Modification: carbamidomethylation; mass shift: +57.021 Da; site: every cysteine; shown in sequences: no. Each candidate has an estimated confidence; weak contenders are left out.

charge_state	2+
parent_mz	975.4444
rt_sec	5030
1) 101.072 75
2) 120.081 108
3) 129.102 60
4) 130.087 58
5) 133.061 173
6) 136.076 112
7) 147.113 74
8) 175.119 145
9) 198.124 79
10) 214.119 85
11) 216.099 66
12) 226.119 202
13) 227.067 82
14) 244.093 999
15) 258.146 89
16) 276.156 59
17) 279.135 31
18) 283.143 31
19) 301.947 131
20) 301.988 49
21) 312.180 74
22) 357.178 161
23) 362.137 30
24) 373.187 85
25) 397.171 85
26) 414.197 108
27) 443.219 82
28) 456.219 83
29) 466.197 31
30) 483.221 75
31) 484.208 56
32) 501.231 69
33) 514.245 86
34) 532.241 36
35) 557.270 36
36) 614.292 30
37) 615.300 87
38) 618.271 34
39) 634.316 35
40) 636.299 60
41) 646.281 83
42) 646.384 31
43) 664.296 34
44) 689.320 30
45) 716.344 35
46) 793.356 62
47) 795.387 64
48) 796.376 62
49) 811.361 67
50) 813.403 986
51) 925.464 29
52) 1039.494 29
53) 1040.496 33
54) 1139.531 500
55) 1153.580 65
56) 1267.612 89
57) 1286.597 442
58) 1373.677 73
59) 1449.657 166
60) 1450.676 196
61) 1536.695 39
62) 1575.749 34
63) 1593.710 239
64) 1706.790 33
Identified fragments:
b2: 244.093
y7: 813.403
y9: 1139.531
y10: 1286.597
y13: 1593.710
y11: 1449.657
b3: 357.178
y1: 175.119
Y immonium: 136.076
F immonium: 120.081
b4: 414.197
int IGS: 258.146
y5: 615.300
b4-NH3: 397.171
b6-H2O: 646.281
y3: 443.219
b2-NH3: 227.067
Q immonium: 101.072
b5-H2O: 483.221
y2: 312.180
b5: 501.231
b7: 811.361
a2: 216.099
y7-H2O: 795.387
y7-NH3: 796.376
b7-H2O: 793.356
a6: 636.299
b5-NH3: 484.208
y12: 1536.695
y6: 716.344
b6: 664.296
y14: 1706.790
Candidate peptides:
1) DQIGSYFYYPTTAMHR (0.99)
Precursor error: -1.8 ppm
Matched intensity: 72%
Bond coverage: 12 of 15
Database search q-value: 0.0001
Observed mass: 1948.874 Da
Residues the ladder does not order: D1-Q2, T12-A13

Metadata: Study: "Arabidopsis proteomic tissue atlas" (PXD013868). This sample is of Arabidopsis thaliana origin. Conditions of this sample: strain: Columbia-0; genotype: wild type. Digestion of the proteins employed trypsin. Mass spectrometer: Q Exactive HF. Fragmentation method: HCD.